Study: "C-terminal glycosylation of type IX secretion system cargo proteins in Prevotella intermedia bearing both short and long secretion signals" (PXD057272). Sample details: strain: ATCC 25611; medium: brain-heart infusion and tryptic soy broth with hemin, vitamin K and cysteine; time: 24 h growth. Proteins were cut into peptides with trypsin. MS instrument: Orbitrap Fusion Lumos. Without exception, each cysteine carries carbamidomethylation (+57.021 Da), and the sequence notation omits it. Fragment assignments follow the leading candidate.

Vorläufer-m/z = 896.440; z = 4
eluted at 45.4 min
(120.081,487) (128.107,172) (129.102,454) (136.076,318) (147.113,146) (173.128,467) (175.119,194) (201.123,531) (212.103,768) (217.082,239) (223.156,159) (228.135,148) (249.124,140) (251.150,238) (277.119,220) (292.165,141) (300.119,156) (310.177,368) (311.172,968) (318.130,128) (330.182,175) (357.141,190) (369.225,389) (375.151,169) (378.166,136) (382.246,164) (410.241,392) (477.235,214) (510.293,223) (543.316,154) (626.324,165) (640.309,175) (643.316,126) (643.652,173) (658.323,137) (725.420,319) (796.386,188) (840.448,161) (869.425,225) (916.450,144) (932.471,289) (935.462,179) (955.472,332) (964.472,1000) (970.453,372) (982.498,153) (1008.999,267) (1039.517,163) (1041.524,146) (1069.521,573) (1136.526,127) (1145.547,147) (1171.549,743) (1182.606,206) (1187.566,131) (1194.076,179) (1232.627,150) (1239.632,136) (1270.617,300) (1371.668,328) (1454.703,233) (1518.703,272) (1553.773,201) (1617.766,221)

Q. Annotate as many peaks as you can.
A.
y17^2+: 964.47
int VPN: 311.17
int PN: 212.10
y10: 1171.55
b9: 1069.52
b2: 201.12
F immonium: 120.08
a2: 173.13
y1-H2O: 129.10
int VPNV: 410.24
b8: 970.45
y2: 310.18
y8: 955.47
y12: 1371.67
y6: 725.42
Y immonium: 136.08
y11: 1270.62
y17-CH4SO^2+: 932.47
y13: 1518.70
int TD: 217.08
y13-CH4SO: 1454.70
y4: 510.29
y14: 1617.77
int FE: 277.12
b4: 477.24
b10: 1182.61
y28^2+: 1553.77
b3-H2O: 330.18
y17^3+ isotope: 643.65
int GTTD: 375.15
y7: 840.45
int TTD-H2O: 300.12
y1: 147.11
a9: 1041.52
y2-H2O: 292.17
int TF: 249.12
int PNVVM[Oxidation]T: 658.32
b11: 1239.63
int TFE: 378.17
int TTD: 318.13
y17^3+: 643.32

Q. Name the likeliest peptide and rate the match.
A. VTFEYKSDVLGTTDVPNVVM[Oxidation]TVTDDDSKTVYK - near certain